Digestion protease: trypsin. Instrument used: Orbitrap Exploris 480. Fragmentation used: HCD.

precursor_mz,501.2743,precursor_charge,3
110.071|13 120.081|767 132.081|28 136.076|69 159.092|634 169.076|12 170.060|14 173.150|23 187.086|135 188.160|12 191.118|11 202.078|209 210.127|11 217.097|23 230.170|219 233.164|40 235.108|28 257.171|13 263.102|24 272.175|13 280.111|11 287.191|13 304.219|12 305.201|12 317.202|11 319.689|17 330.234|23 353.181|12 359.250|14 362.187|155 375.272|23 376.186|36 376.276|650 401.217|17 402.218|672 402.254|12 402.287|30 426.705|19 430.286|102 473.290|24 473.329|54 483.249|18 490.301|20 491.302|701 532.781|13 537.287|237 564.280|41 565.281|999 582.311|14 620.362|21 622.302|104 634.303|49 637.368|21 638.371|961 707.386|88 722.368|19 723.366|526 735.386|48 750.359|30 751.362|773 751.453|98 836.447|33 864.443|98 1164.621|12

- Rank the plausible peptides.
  {"[+229.1629]-GDYWIFDK[+229.1629]": 0.99}

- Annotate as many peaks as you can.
  565.281 b3, 638.371 y3, 751.362 b4, 120.081 F immonium, 491.302 y2, 402.218 b2, 376.276 y1, 159.092 W immonium, 723.366 a4, 537.287 a3, 230.170 whole tag, 751.453 y4, 864.443 b5, 136.076 Y immonium, 376.186 IFD internal, 836.447 a5, 235.108 FD-CO internal, 473.290 y2-H2O, 263.102 FD internal, 620.362 y3-H2O, 319.689 y3(2+), 359.250 y1-NH3, 287.191 b1

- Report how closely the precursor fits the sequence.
  Error -0.5 ppm vs. calculated m/z 501.2746.

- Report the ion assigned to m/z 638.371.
  It is y3 at m/z 638.371: the last 3 residues (FDK), charge 1+.